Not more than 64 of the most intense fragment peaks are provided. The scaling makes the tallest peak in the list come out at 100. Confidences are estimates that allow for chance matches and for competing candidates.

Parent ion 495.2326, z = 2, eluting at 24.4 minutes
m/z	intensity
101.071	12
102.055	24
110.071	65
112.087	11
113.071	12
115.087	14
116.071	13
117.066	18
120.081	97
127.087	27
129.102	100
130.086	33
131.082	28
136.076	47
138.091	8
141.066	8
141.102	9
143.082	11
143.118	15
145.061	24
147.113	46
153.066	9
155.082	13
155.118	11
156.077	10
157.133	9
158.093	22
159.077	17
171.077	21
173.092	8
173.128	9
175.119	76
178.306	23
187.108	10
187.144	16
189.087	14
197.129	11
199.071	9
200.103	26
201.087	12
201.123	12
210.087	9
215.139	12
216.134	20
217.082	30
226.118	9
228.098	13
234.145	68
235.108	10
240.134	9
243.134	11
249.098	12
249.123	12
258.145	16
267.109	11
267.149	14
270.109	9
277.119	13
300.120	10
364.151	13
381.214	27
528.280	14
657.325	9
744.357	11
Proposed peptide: SGTSEFFSK
Reliability: firm
Could also be: none in contention
Mods: none
Chemical formula: C44H64N10O16
Precursor error: +0.5 ppm
From protein: Heat shock protein 83 (O3P69_005598, L7UUR5)
Residues: 174-182
Labelled peaks:
m/z 147.113: y(1)
m/z 234.145: y(2)
m/z 381.214: y(3)
m/z 528.280: y(4)
m/z 657.325: y(5)
m/z 744.357: y(6)
m/z 145.061: b(2)
m/z 129.102: y(1)-H2O
m/z 130.086: y(1)-NH3
m/z 216.134: y(2)-H2O
m/z 228.098: b(3)-H2O
m/z 117.066: a(2)
m/z 364.151: internal SEF
m/z 102.055: immonium E
m/z 120.081: immonium F

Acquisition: In terms of species, the sample is from Scylla paramamosain. Digested with trypsin. Spectra were recorded on Orbitrap Fusion Lumos using HCD fragmentation.